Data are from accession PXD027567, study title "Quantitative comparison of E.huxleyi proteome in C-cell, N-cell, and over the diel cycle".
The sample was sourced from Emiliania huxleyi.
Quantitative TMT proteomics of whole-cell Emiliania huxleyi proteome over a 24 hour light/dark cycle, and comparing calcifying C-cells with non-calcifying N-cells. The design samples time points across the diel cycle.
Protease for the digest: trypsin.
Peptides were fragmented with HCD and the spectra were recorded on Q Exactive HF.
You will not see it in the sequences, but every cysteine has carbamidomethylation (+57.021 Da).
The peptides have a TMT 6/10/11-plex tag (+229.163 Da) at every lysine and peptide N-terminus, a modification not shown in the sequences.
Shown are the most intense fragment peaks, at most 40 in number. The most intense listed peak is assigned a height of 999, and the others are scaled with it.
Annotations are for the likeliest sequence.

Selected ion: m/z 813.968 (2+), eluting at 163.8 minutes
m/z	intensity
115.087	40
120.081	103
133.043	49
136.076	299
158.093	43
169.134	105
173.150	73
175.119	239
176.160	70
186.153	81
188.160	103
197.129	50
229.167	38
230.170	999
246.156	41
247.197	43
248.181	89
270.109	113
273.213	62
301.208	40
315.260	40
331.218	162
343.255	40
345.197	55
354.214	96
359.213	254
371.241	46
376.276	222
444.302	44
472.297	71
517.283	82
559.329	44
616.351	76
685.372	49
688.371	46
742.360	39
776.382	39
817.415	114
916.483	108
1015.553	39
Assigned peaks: 158.093 (y1-NH3) | 175.119 (y1) | 230.170 (intact tag) | 331.218 (a1) | 354.214 (y3-NH3) | 359.213 (b1) | 371.241 (y3) | 444.302 (a2) | 472.297 (b2) | 559.329 (b3) | 688.371 (b4) | 817.415 (b5) | 916.483 (b6) | 1015.553 (b7)
Proposed sequence: ELSEEVVQLPVR
P(correct): 99%
Mods: only the fixed ones
Chemical formula: C69[13C]4H124N17[15N]O23
Theoretical neutral mass: 1625.9191 Da
Share of listed intensity explained: 53%
Cleavages seen: 9 of 11
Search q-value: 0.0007
Measured neutral mass: 1625.921 Da